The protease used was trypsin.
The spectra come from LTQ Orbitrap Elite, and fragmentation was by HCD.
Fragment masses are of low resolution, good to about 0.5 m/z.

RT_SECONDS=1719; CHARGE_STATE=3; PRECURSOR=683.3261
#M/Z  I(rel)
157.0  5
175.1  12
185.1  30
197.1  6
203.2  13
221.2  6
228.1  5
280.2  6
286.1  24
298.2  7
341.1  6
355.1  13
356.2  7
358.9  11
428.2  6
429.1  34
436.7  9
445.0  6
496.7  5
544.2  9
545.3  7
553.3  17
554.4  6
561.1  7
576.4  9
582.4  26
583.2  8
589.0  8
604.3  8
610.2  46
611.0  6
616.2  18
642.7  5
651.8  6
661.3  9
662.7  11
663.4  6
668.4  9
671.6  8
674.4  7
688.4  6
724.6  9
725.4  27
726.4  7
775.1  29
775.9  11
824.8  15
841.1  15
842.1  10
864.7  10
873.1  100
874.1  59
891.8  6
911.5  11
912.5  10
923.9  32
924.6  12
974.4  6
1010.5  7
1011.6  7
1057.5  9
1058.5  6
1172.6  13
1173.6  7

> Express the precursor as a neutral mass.
2046.956 Da [(m/z − 1.00728) × 3].

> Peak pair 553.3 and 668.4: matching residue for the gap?
The gap amounts to 115.1; the matching residue is aspartate (D) at residue mass 115.0.

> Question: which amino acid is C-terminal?
Lysine, i.e. K.

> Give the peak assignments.
y_5	553.3
y_6 +D	668.4
y_7 +G	725.4
y_8^2 +F	436.7
y_11 +GGA	1057.5
y_12 +D	1172.6
y_14^2 +FK	724.6
y_15^2 +T	775.1
y_16^2 +V	824.8
y_17^2 +P	873.1
y_17^3	582.4
y_18^2 +T	923.9
y_18^3	616.2
b_2 +TT	203.2
b_12^2	589.0
b_13^2 +F	662.7
y_18-H2O^3	610.2
b_2-H2O	185.1
b_3-H2O	286.1
a_2	175.1
b_11-H2O^2 or y_16-H2O^3	544.2
y_5 iso1	554.4
y_7 iso1	726.4
y_11 iso1	1058.5
y_12 iso1	1173.6

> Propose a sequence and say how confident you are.
TTTPVTFKDGGAFGDGTM[Oxidation]TK (0.99)

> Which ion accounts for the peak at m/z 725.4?
m/z 725.4: y_7, the last 7 residues (GDGTMTK), charge 1+.

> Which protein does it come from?
Cellulosome anchoring protein cohesin region (Ccel_0728, B8I7V0, Ruminiclostridium cellulolyticum), residues 687 to 706.